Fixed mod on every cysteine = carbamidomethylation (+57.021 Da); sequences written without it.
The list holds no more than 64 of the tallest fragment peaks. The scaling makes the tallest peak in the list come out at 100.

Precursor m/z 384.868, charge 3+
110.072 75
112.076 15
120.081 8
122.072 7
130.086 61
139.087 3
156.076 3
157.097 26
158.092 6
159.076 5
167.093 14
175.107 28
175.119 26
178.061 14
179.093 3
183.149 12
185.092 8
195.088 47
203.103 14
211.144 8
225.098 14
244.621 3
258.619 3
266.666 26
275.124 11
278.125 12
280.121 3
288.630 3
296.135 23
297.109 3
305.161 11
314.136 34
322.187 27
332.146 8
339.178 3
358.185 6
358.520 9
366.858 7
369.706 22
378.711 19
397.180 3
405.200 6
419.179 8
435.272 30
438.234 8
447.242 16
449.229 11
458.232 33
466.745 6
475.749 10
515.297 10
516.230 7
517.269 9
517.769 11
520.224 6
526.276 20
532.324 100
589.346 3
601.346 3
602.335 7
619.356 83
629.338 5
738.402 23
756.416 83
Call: TTGHHSPLFR [0.99]
Formula: C51H77N17O14
Explained intensity: 76%
Protein: Chitinase-3-like protein 1 (CHI3L1, P36222)
Order not fixed by the main ion series: none
Annotated peaks:
110.072 75 imm(H)
112.076 15 unassigned
120.081 8 imm(F)
122.072 7 unassigned
130.086 61 unassigned
139.087 3 unassigned
156.076 3 unassigned
157.097 26 unassigned
158.092 6 y1-NH3
159.076 5 internal-TG
167.093 14 internal-GH-CO
175.107 28 a2
175.119 26 y1
178.061 14 unassigned
179.093 3 unassigned
183.149 12 internal-PL-CO
185.092 8 b2-H2O
195.088 47 internal-GH
203.103 14 b2
211.144 8 internal-PL
225.098 14 internal-HS
244.621 3 unassigned
258.619 3 b5-H2O 2+
266.666 26 y4 2+
275.124 11 internal-HH
278.125 12 internal-TGH-H2O
280.121 3 unassigned
288.630 3 unassigned
296.135 23 internal-TGH
297.109 3 unassigned
305.161 11 y2-NH3
314.136 34 unassigned
322.187 27 y2
332.146 8 internal-GHH
339.178 3 unassigned
358.185 6 unassigned
358.520 9 unassigned
366.858 7 unassigned
369.706 22 y6-H2O 2+
378.711 19 y6 2+
397.180 3 b4
405.200 6 unassigned
419.179 8 internal-GHHS
435.272 30 y3
438.234 8 y7-H2O 2+
447.242 16 y7 2+
449.229 11 unassigned
458.232 33 unassigned
466.745 6 y8-H2O 2+
475.749 10 y8 2+
515.297 10 y4-NH3
516.230 7 b5-H2O
517.269 9 y9-H2O 2+
517.769 11 y9-H2O 2+ M+1
520.224 6 unassigned
526.276 20 y9 2+
532.324 100 y4
589.346 3 unassigned
601.346 3 y5-H2O
602.335 7 y5-NH3
619.356 83 y5
629.338 5 unassigned
738.402 23 y6-H2O
756.416 83 y6

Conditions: In terms of species, the sample is from Homo sapiens. Fragmentation technique: HCD.